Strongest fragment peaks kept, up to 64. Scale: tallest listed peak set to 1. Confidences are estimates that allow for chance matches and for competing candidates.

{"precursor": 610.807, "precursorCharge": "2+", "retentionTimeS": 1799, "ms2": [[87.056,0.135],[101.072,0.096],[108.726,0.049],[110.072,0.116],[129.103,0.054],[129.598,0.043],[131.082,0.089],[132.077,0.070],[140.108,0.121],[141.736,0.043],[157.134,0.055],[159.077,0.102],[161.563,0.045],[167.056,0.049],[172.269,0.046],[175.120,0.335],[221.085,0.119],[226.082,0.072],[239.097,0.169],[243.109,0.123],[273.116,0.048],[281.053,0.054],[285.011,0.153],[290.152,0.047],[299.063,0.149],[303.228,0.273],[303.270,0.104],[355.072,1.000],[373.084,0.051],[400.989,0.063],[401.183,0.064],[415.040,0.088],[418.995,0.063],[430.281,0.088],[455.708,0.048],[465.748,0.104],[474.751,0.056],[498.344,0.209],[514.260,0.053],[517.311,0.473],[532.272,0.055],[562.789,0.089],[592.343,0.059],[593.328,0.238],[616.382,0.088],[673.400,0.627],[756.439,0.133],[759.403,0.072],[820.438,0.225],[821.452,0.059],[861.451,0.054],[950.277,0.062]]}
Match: SANQM(+15.99)GVSAK(+56.03)R (probable)
Chemical formula: C48H85N17O18S
Theoretical neutral mass: 1219.5979 Da
Explained intensity: 39%
Cleavages seen: 8 of 10
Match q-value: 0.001
Taxon: Homo sapiens
Precursor neutral mass: 1219.599 Da
Fragment assignments:
87.056,imm N
101.072,imm Q
131.082,a2
159.077,b2
175.120,y1
273.116,b3
401.183,b4
430.281,y3
465.748,y8-18^2+
474.751,y8^2+
517.311,y4
616.382,y5
673.400,y6
756.439,y7-64
820.438,y7

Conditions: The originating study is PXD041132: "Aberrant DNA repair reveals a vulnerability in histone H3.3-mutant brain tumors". In terms of species, the sample is from Homo sapiens. Recorded for this sample: strain: U2OS; material: cells (histone gel bands from total extract). Digestion protease: trypsin. Note that the data were acquired on Q Exactive HF with HCD fragmentation.